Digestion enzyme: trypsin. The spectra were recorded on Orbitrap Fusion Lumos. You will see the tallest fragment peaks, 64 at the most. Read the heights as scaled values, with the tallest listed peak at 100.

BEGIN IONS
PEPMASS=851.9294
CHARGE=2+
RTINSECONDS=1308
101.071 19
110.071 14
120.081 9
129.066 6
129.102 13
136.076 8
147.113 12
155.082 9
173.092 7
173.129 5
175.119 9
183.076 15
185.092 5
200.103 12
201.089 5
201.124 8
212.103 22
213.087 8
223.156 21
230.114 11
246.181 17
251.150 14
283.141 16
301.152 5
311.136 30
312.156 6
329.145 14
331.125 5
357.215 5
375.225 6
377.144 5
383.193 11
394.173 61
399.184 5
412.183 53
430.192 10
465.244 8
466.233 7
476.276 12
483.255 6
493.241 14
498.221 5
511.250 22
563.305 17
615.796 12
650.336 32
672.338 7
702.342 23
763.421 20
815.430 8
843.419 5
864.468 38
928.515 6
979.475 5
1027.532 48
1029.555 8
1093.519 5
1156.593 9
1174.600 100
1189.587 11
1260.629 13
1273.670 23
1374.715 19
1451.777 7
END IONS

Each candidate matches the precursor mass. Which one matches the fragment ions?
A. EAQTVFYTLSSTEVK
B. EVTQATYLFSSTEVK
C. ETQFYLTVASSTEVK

A; EAQTVFYTLSSTEVK.

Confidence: 0.99
What each peak is:
mz,ion
101.071,immonium Q
120.081,immonium F
129.102,y1-H2O
136.076,immonium Y
147.113,y1
173.092,a2
173.129,int(TV-CO)
183.076,b2-H2O
200.103,int(AQ)
201.089,b2
201.124,int(TV)
212.103,int(QT-H2O)
230.114,int(QT)
246.181,y2
301.152,a3
311.136,b3-H2O
329.145,b3
357.215,y3-H2O
375.225,y3
412.183,b4-H2O
430.192,b4
476.276,y4
511.250,b5-H2O
563.305,y5
650.336,y6
763.421,y7
843.419,precursor-NH3++
864.468,y8
1027.532,y9
1156.593,y10-H2O
1174.600,y10
1273.670,y11
1374.715,y12